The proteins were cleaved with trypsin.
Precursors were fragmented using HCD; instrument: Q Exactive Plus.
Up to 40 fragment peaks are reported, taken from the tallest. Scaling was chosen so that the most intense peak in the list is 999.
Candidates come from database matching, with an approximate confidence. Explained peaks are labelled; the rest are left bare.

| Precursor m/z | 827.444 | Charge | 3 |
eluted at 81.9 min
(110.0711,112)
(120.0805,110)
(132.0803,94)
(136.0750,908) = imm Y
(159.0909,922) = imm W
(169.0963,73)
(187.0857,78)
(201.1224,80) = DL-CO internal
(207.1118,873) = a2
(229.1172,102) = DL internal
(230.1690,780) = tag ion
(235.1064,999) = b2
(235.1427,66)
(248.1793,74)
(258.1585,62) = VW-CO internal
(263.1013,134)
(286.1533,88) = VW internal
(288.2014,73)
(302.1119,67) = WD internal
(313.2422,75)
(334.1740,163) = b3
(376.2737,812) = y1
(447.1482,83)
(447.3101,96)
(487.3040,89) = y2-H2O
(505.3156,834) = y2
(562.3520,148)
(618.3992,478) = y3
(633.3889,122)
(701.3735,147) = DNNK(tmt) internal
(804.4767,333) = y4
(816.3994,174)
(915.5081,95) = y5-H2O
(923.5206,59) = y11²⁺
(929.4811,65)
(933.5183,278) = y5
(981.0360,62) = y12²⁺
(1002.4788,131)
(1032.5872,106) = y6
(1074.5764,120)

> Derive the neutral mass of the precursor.
Mass (neutral) 2479.310 Da, computed as (m/z − 1.00728) × 3.

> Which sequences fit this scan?
AYVWDNNK(tmt)DLVEWLEK(tmt) - 0.99

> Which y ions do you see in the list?
y1, y2, y3, y4, y5, y6, y11 and y12.

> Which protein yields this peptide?
Acetyl-CoA carboxylase 1 (Acaca, Q5SWU9), residues 2260 to 2275.

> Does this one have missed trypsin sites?
Number missed: 1, directly after K8.